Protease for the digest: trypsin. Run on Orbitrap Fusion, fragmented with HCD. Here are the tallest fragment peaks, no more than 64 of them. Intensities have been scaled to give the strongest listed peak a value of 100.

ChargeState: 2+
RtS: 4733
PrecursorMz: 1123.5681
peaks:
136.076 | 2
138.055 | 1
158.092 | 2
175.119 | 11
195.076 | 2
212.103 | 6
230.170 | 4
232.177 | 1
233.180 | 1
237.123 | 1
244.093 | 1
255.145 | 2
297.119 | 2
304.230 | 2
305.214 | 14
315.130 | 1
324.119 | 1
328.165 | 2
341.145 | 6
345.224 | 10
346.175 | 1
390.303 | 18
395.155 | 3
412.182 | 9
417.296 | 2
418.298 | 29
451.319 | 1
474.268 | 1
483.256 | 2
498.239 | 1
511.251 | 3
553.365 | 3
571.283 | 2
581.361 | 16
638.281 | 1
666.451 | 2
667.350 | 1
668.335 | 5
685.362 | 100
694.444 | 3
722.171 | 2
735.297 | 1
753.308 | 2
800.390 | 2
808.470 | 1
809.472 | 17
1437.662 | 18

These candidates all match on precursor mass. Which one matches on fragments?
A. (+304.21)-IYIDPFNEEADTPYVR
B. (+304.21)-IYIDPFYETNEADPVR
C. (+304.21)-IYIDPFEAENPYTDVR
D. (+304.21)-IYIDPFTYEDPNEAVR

(+304.21)-IYIDPFTYEDPNEAVR, candidate D.

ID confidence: 0.99
Annotated peaks: 175.119: y1, 345.224: y3, 474.268: y4, 685.362: y6, 800.390: y7, 1437.662: y12, 418.298: b1, 581.361: b2, 694.444: b3, 809.472: b4, 158.092: y1-NH3, 571.283: y5-NH3, 667.350: y6-H2O, 668.335: y6-NH3, 390.303: a1, 553.365: a2, 666.451: a3, 212.103: PN internal, 244.093: NE internal, 297.119: NEA-H2O internal, 315.130: NEA internal, 328.165: PFT-H2O internal, 341.145: PNE internal, 346.175: PFT internal, 412.182: PNEA internal, 511.251: PNEAV internal, 638.281: PFTYE internal, 753.308: PFTYED internal, 136.076: imm(Y), 305.214: whole tag